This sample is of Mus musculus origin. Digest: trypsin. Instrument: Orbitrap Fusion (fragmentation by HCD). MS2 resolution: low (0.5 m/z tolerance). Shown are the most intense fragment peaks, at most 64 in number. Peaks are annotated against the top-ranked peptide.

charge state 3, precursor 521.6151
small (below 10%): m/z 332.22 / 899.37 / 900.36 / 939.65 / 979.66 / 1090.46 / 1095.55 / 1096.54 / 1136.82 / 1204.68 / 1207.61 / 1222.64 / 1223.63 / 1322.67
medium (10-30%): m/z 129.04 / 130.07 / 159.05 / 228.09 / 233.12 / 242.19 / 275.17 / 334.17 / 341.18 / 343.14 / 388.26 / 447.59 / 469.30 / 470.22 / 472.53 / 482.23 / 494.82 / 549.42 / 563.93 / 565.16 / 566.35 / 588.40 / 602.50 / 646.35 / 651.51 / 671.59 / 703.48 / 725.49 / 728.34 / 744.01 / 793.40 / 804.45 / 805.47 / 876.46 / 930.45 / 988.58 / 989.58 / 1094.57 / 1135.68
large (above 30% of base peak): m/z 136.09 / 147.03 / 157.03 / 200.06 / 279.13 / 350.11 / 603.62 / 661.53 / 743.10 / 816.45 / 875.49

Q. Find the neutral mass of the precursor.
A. Taking the proton mass 1.00728 off the m/z and then multiplying by 3 gives 1561.823 Da.

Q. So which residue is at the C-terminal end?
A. The residue is lysine (K).

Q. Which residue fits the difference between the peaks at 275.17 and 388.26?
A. Taking the difference yields 113.09, in agreement with leucine or isoleucine (L/I), residue mass 113.08.

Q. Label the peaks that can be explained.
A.
ion	m/z
y1 +K	147.03
y2 +K	275.17
y3 +I	388.26
y6 +SNG	646.35
y7 +F	793.40
y8 +W	979.66
y9 +D	1094.57
y10 +Q	1222.64
y11++ +V	661.53
y12++ +Q	725.49
b2 +IQ	242.19
b3 +V	341.18
b4 +Q	469.30
b10++	588.40
y1-H2O	129.04
y10-H2O	1204.68
b7-H2O	899.37
a9	1090.46
immonium W	159.05
y9 isotope	1095.55
y10 isotope	1223.63

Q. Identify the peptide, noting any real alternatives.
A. {"IQVQDWFSNGIKK": "99%"}

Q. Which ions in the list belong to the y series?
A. y1, y2, y3, y6, y7, y8, y9, y10, y11 and y12.